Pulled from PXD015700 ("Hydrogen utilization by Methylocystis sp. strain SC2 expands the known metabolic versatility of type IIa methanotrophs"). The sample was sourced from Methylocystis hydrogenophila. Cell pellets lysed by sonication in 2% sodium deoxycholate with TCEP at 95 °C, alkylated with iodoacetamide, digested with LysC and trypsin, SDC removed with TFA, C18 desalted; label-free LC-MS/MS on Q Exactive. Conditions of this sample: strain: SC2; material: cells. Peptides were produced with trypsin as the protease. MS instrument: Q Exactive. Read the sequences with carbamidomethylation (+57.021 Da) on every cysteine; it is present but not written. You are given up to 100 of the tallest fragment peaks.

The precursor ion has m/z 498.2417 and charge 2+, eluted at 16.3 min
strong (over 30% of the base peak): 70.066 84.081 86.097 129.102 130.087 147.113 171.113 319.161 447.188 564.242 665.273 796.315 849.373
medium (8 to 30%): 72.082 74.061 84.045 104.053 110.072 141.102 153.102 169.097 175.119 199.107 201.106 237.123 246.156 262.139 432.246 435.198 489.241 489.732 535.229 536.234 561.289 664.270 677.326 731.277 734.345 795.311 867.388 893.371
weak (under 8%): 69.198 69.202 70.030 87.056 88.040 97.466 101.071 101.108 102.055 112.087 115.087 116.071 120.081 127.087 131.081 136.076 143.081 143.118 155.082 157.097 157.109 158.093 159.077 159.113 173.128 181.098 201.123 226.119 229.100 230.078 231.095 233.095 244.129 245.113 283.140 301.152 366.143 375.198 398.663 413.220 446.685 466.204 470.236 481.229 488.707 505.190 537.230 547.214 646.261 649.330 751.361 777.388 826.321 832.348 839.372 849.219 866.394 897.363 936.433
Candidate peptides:
1. RYDEIGDK 0.99
PTMs: none
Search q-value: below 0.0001
Measured neutral mass: 994.469 Da
Ion assignments:
  129.102 y1-H2O
  147.113 y1
  84.081 imm K-NH3
  849.373 b7
  86.097 imm L/I
  564.242 b4
  130.087 y1-NH3
  319.161 y3
  435.198 b3
  734.345 b6
  262.139 y2
  489.732 precursor-NH3^2+
  432.246 y4
  677.326 b5
  489.241 precursor-H2O^2+
  84.045 imm E-H2O
  561.289 y5
  832.348 b7-NH3
  88.040 imm D
  547.214 b4-NH3
  136.076 imm Y
  244.129 y2-H2O
  649.330 a5
  112.087 imm R-NH3
  839.372 y7
  102.055 imm E
  245.113 y2-NH3
  101.108 imm K
  301.152 y3-H2O